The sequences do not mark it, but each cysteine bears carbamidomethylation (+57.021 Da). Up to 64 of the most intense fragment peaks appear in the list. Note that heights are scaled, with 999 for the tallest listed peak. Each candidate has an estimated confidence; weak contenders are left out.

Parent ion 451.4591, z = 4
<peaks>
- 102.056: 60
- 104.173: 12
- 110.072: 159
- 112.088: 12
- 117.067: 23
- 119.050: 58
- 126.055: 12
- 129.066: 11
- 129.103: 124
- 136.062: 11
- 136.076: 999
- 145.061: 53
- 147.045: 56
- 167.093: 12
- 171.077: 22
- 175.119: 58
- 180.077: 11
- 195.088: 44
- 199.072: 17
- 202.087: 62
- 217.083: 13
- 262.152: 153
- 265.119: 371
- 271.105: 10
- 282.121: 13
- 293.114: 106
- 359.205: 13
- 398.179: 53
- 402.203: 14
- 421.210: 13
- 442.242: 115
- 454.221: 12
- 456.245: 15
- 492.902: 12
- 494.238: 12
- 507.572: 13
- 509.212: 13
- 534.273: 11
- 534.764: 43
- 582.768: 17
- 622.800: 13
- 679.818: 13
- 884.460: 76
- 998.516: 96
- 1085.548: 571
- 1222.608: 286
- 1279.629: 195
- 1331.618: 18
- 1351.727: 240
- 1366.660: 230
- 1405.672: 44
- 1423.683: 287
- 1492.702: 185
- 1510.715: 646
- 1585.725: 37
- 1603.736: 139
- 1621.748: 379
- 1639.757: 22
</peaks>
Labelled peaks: E immonium = 102.056, H immonium = 110.072, R-NH3 immonium = 112.088, int. SG-CO = 117.067, Y immonium = 136.076, int. SG = 145.061, int. GH-CO = 167.093, y1 = 175.119, int. GH = 195.088, int. ES-H2O = 199.072, int. ES = 217.083, y2 = 262.152, a2 = 265.119, int. SGH = 282.121, b2 = 293.114, y8(2+) = 456.245, y10-H2O(2+) = 534.273, y10-NH3(2+) = 534.764, y9 = 998.516, y10 = 1085.548, y11 = 1222.608, y12 = 1279.629, y13 = 1366.660, y14-H2O = 1405.672, y14 = 1423.683, y15-H2O = 1492.702, y15 = 1510.715, y16-H2O = 1621.748, y16 = 1639.757
Proposed peptide: YESGSGHSSGLGHRESR
Certainty: 0.99
Monoisotopic mass: 1801.8092 Da | Matched intensity: 81% | Peptide ends: one end was not made by the enzyme

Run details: Organism: Mus musculus. Protein cleavage by trypsin. Instrument for these spectra: Q Exactive HF. The peak lists were processed by MaxQuant, which moves fragments of known charge to their 1+ m/z.